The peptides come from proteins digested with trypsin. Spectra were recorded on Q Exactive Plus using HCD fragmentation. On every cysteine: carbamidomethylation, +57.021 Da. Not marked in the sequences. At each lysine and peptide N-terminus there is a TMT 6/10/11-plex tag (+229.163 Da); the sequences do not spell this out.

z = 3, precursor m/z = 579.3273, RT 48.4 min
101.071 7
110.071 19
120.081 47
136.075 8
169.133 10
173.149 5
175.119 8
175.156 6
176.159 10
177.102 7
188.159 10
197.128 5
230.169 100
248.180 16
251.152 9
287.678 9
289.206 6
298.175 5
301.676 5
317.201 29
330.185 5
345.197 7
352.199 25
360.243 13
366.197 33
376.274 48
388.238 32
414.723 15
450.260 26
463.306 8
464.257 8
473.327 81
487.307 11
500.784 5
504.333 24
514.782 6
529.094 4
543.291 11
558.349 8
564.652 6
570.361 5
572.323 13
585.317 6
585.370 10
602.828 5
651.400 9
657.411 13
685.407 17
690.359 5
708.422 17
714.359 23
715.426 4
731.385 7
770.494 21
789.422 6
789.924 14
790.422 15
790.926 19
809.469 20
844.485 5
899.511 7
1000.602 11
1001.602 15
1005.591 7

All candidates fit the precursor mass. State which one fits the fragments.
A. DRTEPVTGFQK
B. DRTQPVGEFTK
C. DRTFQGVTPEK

Answer: A, DRTEPVTGFQK.

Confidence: 99%
Fragment annotation: 376.274 is y1, 504.333 is y2, 651.400 is y3, 708.422 is y4, 809.469 is y5, 1005.591 is y7, 345.197 is b1, 251.152 is b2(2+), 301.676 is b3(2+), 731.385 is b4, 366.197 is b4(2+), 414.723 is b5(2+), 464.257 is b6(2+), 514.782 is b7(2+), 543.291 is b8(2+), 487.307 is y2-NH3, 585.317 is b3-NH3, 714.359 is b4-NH3, 317.201 is a1, 298.175 is internal PVT, 101.071 is imm Q, 120.081 is imm F, 230.169 is whole tag